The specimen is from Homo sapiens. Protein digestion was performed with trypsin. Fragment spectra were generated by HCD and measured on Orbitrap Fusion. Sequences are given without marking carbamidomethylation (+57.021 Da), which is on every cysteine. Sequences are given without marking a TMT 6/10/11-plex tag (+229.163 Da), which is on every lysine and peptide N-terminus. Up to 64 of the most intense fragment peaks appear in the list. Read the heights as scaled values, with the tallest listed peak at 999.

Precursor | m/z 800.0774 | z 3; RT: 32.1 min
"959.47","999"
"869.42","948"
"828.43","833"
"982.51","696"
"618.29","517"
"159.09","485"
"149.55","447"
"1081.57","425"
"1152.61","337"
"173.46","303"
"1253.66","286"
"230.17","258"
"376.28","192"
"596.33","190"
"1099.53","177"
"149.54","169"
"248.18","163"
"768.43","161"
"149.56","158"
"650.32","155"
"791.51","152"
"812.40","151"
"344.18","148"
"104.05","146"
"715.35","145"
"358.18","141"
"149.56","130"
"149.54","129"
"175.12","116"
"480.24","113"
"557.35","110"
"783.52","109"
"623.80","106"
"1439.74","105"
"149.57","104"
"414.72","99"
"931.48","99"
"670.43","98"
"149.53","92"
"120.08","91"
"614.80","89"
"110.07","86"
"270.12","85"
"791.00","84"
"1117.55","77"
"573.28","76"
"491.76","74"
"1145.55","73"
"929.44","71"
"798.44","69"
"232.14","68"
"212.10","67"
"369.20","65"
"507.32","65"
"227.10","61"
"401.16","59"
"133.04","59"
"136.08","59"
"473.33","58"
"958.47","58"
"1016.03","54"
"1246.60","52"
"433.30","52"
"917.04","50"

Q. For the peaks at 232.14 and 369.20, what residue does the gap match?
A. Peak-to-peak difference 137.06; matches histidine (H), residue mass 137.06.

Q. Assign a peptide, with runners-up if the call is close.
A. DASDPLMWTAVIGTN[Deamidated]NIHGR, 85%

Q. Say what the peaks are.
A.
ion	m/z
y1	175.12
y2	232.14
y3	369.20
y5	596.33
y7	812.40
y8	869.42
y9	982.51
y9++	491.76
y10	1081.57
y11	1152.61
y12	1253.66
y13	1439.74
b4	618.29
b5	715.35
b6	828.43
b7	959.47
b8	1145.55
b9	1246.60
a7	931.48
a8	1117.55
imm. M	104.05
imm. H	110.07
imm. W	159.09
whole tag	230.17

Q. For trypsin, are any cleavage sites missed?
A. No missed cleavages.